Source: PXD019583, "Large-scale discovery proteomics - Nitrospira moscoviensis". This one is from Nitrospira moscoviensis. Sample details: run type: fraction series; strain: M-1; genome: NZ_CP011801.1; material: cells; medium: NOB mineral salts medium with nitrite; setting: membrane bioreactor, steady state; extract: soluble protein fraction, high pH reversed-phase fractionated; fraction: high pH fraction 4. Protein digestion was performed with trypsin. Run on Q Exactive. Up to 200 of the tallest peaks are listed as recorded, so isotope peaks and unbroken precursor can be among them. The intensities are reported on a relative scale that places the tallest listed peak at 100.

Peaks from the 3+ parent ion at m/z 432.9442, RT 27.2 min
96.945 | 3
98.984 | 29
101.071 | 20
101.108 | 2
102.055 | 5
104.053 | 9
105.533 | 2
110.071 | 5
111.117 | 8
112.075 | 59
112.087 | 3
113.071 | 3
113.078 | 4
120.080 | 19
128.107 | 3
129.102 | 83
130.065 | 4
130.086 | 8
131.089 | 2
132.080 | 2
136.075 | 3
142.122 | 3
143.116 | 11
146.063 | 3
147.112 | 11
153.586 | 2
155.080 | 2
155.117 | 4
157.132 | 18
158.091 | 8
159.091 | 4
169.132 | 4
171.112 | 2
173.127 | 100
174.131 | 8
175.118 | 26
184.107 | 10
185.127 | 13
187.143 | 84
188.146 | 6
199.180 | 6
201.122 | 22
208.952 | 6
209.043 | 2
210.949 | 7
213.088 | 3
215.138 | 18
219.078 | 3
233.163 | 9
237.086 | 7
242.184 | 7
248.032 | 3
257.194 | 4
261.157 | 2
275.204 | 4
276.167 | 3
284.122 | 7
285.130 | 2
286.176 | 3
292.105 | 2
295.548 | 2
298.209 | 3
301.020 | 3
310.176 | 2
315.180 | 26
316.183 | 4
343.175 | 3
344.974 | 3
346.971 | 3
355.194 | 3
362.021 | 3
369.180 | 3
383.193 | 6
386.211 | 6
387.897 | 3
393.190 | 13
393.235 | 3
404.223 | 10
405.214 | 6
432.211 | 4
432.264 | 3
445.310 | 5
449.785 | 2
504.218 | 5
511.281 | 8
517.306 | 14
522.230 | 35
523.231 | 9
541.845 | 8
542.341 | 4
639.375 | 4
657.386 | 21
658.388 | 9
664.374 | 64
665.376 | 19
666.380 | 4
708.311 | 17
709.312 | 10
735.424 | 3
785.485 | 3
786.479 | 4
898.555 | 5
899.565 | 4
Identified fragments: imm. K (101.108); y(1)-H2O+ (129.102); y(1)-NH3+ (130.086); y(1)-NH3+ 13C (131.089); y(1)+ (147.112); a(2)+ (187.143); a(2)+ 13C (188.146); b(2)+ (215.138); y(2)-H2O+ (257.194); y(2)+ (275.204); b(3)+ (286.176); y(4)+ (445.310); y(8)++ (449.785); y(10)++ (541.845); y(10)++ 13C (542.341); y(6)-H2O+ (639.375); y(6)+ (657.386); y(6)+ 13C (658.388); y(7)+ (785.485); y(8)+ (898.555); y(8)+ 13C (899.565)
What it could be: {"TLAIIKPDAVKK": 0.99}
PTMs: none | Calculated mass: 1295.8177 Da | Mass error: -5.3 ppm | Cleavages seen: 8 of 11 | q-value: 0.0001 | Protein match: Nucleoside diphosphate kinase (ndk, A0A0K2GCA5) | Measured neutral mass: 1295.811 Da | Order taken from the database: T1-L2, P7-D8, A9-V10